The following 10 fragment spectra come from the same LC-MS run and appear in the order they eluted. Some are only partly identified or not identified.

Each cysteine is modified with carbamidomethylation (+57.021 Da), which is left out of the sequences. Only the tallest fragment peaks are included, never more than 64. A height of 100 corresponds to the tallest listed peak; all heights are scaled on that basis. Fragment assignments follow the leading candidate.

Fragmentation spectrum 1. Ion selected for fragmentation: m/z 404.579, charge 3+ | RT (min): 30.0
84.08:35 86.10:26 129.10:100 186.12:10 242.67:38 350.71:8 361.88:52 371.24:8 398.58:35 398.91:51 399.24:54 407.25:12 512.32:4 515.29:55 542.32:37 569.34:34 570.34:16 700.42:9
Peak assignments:
129.10 y1-18
515.29 y4
399.24 b3
398.91 p-17^3
84.08 Imm-K-17
398.58 p-18^3
569.34 b5
86.10 Imm-L/I
407.25 y7^2
186.12 int(GK)
700.42 y6
350.71 y6^2
371.24 a3
512.32 b4
First choice: LREIGKDRPK 0.90
Intensity explained: 75%; Bond coverage: 4 of 9; Precursor neutral mass: 1210.715 Da

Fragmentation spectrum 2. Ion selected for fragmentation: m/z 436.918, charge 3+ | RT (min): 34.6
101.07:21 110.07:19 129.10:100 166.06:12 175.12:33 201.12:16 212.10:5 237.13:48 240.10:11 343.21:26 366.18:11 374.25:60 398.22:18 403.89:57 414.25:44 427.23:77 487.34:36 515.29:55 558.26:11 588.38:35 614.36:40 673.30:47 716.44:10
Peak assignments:
374.25 y3
403.89 y10^3
237.13 b2
414.25 y7-17^2
487.34 y4
588.38 y5
175.12 y1
101.07 Imm-Q
110.07 Imm-H
366.18 b3
716.44 y6
First choice: VHEVQQTIAKR 0.99
Intensity explained: 47%; Bond coverage: 8 of 10; Precursor neutral mass: 1307.732 Da

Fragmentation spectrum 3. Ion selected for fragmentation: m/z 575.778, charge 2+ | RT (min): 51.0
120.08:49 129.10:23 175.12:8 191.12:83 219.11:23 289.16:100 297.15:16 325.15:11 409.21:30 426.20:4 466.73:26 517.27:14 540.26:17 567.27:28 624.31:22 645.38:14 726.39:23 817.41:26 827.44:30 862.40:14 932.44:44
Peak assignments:
289.16 y2
191.12 a2
120.08 Imm-F
932.44 y8
409.21 y7^2
567.27 p-17^2
466.73 y8^2
817.41 y7
219.11 b2
540.26 y9^2
517.27 y4
645.38 y5
862.40 b8
175.12 y1
First choice: AFDGDKLDNR 0.99
Intensity explained: 79%; Bond coverage: 7 of 9; Precursor neutral mass: 1149.541 Da

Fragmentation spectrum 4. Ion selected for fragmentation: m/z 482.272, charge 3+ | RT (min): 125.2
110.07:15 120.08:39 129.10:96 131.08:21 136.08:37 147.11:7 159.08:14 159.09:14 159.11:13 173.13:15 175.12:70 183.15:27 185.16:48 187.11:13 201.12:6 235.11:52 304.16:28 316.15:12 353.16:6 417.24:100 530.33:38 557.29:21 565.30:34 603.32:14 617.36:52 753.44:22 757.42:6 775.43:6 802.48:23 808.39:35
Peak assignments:
417.24 y3
175.12 y1
617.36 y5
530.33 y4
304.16 y2
557.29 b5
775.43 y7
757.42 y7-18
First choice: KLEEGLGTSLLER 0.99
Intensity explained: 36%; Bond coverage: 7 of 12; Precursor neutral mass: 1443.794 Da

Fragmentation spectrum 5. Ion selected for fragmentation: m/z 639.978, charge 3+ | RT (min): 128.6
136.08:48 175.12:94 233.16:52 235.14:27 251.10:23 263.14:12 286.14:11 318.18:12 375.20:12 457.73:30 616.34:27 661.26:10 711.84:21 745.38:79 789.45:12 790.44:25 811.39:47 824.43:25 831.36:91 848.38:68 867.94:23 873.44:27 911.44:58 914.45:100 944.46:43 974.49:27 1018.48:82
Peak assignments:
175.12 y1
831.36 b7
745.38 y6
944.46 b8
974.49 y8
873.44 y7
616.34 y5
375.20 y3
661.26 b5
First choice: DRMEELGLTQEQLAER 0.90
Intensity explained: 38%; Bond coverage: 8 of 15; Precursor neutral mass: 1916.912 Da

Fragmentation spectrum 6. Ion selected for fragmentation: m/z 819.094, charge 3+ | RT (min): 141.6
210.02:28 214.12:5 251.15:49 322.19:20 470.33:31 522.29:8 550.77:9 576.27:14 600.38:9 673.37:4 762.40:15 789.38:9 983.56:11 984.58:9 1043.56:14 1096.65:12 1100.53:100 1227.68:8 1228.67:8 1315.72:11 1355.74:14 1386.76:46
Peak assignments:
1100.53 y10
576.27 y5
1355.74 b12
1043.56 b9
550.77 y10^2
789.38 y7
1227.68 b11
522.29 b9^2
214.12 int(VN)
First choice: LRELFAQQGLAQPDVNVADQSR 0.60
Precursor neutral mass: 2454.260 Da
Another precursor seems to contribute: LHASEDASLIGGVVIR (2+), giving b2 251.15, b3 322.19, y6 600.38, y13 1315.72, y14 1386.76

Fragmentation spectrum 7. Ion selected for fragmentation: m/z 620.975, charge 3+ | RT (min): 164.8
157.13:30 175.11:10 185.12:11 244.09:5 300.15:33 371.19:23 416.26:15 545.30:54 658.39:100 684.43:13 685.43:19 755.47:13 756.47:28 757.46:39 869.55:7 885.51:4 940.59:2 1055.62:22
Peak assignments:
658.39 y5
545.30 y4
757.46 y6
416.26 y3
244.09 int(DQ)
885.51 y7
First choice: VDTQAAGSMDQVIEQIR 0.90
Intensity explained: 51%; Bond coverage: 5 of 16; Precursor neutral mass: 1859.903 Da
Another precursor seems to contribute: ALDAIAPLVEVK (2+), giving b3 300.15, b4 371.19, y6 684.43, y7 755.47

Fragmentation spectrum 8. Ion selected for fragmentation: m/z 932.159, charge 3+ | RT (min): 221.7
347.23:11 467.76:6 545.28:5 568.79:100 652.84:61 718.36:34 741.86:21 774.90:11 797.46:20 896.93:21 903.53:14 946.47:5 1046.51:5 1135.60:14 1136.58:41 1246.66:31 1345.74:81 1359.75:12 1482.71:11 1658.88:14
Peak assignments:
568.79 b10^2
652.84 b12^2
1136.58 b10
718.36 b13^2
1246.66 y11
896.93 b16^2
797.46 b7
903.53 y8
1658.88 y15
1359.75 y12
347.23 y3
774.90 b14^2
467.76 b8^2
946.47 b17^2
First choice: RLTQANLHSDPAMIDEVAQLMITVK 0.90
Intensity explained: 73%; Bond coverage: 9 of 24; Precursor neutral mass: 2793.455 Da

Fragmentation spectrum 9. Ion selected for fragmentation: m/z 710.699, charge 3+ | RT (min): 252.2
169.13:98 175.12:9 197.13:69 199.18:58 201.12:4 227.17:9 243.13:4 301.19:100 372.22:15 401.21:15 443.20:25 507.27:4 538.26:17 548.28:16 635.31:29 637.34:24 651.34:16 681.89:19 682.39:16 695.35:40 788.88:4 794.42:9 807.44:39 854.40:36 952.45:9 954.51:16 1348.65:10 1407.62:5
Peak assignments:
301.19 y3
169.13 int(PV-28)
197.13 int(PV)
199.18 a2
807.44 y9
854.40 y16^2
635.31 y18^3
443.20 int(PVMD)
637.34 y7
954.51 y10
372.22 y4
1348.65 y13
227.17 b2
952.45 y18^2
788.88 y15^2
201.12 int(LS)
First choice: LLPVMDLSCFFGLGHAAPGK 0.90
Intensity explained: 76%; Bond coverage: 9 of 19; Precursor neutral mass: 2129.075 Da

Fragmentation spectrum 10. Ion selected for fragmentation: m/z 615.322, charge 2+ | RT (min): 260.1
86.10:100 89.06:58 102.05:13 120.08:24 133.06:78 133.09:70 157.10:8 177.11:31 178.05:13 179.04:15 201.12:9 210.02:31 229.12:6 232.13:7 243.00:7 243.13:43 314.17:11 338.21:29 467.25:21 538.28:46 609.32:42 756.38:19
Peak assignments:
86.10 Imm-L/I
133.06 y2
538.28 b5
243.13 int(LE)
609.32 b6
338.21 b3
120.08 Imm-F
467.25 b4
756.38 b7
102.05 Imm-E
314.17 int(LEA)
201.12 int(EV-28)
157.10 int(VG)
232.13 y3
229.12 int(EV)
First choice: (pyro)-QLLEAAFLEVGG 0.99
Intensity explained: 67%; Bond coverage: 7 of 11; Precursor neutral mass: 1228.629 Da

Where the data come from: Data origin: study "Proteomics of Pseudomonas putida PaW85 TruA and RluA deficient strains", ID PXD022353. The sample was prepared from Pseudomonas putida KT2440. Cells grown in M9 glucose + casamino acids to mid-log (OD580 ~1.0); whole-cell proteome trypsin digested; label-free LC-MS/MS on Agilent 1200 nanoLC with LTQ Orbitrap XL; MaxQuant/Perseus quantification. Conditions of this sample: strain: PaW85 (KT2440 isogenic); material: whole cells; genotype: wild type; medium: M9 glucose + casamino acids; time: mid-log phase. Enzymatic digestion was performed using trypsin. The instrument in this experiment was LTQ Orbitrap XL.